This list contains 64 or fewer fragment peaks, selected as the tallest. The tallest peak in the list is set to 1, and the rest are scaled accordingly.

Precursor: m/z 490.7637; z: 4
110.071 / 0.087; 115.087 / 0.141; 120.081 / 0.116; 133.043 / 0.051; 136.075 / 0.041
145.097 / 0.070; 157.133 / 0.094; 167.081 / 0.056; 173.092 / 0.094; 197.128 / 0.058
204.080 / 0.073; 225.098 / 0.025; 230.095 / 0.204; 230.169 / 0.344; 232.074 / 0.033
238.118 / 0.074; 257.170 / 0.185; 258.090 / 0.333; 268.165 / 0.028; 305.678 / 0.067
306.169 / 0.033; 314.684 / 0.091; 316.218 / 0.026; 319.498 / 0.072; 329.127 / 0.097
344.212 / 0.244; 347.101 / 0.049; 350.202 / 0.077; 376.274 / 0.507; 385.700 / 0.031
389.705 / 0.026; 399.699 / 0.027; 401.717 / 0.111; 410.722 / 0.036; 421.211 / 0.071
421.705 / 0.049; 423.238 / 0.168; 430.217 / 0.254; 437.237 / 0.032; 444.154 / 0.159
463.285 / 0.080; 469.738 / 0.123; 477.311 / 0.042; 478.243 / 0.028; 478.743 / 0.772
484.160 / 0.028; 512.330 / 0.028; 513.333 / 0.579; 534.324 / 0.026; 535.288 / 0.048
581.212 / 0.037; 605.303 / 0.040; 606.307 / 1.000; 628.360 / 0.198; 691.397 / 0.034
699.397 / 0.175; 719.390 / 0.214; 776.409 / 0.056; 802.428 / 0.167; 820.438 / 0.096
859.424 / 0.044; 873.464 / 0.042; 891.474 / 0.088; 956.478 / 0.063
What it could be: {"[TMT6plex]-NFDLTAIPC[Carbamidomethyl]AN[Deamidated]HK[TMT6plex]": 0.99}
Modified residues: a TMT 6/10/11-plex tag on the N-terminus, carbamidomethylation on C9, deamidation on N11 and a TMT 6/10/11-plex tag on K13 | Precursor error: -1.7 ppm | Cleavages seen: 11 of 12 | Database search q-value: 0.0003 | Source protein: Acetyl-CoA carboxylase 1 (Acaca, Q5SWU9) | Protein positions: 1387-1399 | Measured neutral mass: 1959.026 Da
Identified fragments: 376.274: y1 | 513.333: y2 | 257.170: y2^2+ | 628.360: y3 | 314.684: y3^2+ | 699.397: y4 | 350.202: y4^2+ | 859.424: y5 | 430.217: y5^2+ | 956.478: y6 | 478.743: y6^2+ | 319.498: y6^3+ | 535.288: y7^2+ | 344.212: b1 | 606.307: b3 | 719.390: b4 | 820.438: b5 | 891.474: b6 | 306.169: y3-NH3^2+ | 421.705: y5-NH3^2+ | 802.428: b5-H2O | 873.464: b6-H2O | 316.218: a1 | 463.285: a2 | 691.397: a4 | 145.097: TA-CO internal | 173.092: TA internal | 204.080: C[Carbamidomethyl]A-CO internal | 230.095: PC[Carbamidomethyl]-CO internal | 232.074: C[Carbamidomethyl]A internal | 258.090: PC[Carbamidomethyl] internal | 329.127: PC[Carbamidomethyl]A internal | 347.101: C[Carbamidomethyl]AN[Deamidated] internal | 444.154: PC[Carbamidomethyl]AN[Deamidated] internal | 484.160: C[Carbamidomethyl]AN[Deamidated]H internal | 581.212: PC[Carbamidomethyl]AN[Deamidated]H internal | 110.071: Imm-H | 120.081: Imm-F | 133.043: Imm-C(cam) | 230.169: whole tag

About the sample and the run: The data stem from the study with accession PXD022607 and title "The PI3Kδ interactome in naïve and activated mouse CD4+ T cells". Sample organism: Mus musculus. Sample conditions: material: CD4+ T cell blasts; extract: streptavidin affinity purification; mixed: p110δ-AviTag vs control pull-down, unstimulated vs TCR-stimulated. The peptides come from proteins digested with trypsin. Fragmentation by HCD; spectra measured on Q Exactive Plus.